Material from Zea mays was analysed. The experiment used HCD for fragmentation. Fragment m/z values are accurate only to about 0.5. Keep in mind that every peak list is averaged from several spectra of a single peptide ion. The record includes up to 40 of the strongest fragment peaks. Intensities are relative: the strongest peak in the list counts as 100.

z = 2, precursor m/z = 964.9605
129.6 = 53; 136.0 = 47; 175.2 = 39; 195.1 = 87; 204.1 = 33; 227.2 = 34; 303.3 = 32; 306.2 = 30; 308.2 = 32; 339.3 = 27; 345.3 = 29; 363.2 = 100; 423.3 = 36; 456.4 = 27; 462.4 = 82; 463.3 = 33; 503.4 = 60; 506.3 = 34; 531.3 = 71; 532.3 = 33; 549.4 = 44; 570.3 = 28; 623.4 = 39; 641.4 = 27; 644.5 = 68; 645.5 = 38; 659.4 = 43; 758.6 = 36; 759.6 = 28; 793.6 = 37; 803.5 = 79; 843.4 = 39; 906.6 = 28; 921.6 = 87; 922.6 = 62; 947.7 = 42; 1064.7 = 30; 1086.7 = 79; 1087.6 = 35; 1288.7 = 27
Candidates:
1) GHIDFASDPWPSISNSAK: very likely, 90%
Modifications: none
Theoretical neutral mass: 1927.9064 Da
Bond coverage: 8 of 17
Interpreted peaks:
195.1  b2+
308.2  b3+
423.3  b4+
506.3  y5+
570.3  b5+
623.4  b6-H2O+
641.4  b6+
803.5  y8+
843.4  b8+
1086.7  y10+
1087.6  y10+ isotope
1288.7  y12+